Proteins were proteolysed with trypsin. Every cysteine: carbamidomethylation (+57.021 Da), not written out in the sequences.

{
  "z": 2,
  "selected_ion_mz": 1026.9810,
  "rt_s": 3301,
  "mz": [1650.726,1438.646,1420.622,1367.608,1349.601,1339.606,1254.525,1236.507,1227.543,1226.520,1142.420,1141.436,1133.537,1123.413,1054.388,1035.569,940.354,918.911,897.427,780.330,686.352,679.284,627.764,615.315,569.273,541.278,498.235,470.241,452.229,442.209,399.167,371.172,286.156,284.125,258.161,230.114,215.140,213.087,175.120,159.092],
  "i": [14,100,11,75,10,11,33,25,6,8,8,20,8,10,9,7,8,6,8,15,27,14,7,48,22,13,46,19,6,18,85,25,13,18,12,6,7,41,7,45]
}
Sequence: SGSFYHTCGGSLIAPDWVV [almost certain]
Molecular formula: C93H133N23O28S
Backbone bonds with an ion: 9 of 18
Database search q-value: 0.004
Specificity: one end was not made by the enzyme
Assignments:
y5 615.315
y6 +A 686.352
b6 679.284
b7 +T 780.330
b8 +C 940.354
b11 +GGS 1141.436
b12 +L 1254.525
b12 2+ 627.764
b13 +I 1367.608
b14 +A 1438.646
b16 +PD 1650.726
b17 2+ +W 918.911
b12-H2O 1236.507
b13-H2O 1349.601
b14-H2O 1420.622
a12 1226.520
a13 1339.606
PD internal 213.087
WV-CO internal 258.161
APD internal 284.125
WV internal 286.156
PDW internal 399.167
PDWV internal 498.235
imm(W) 159.092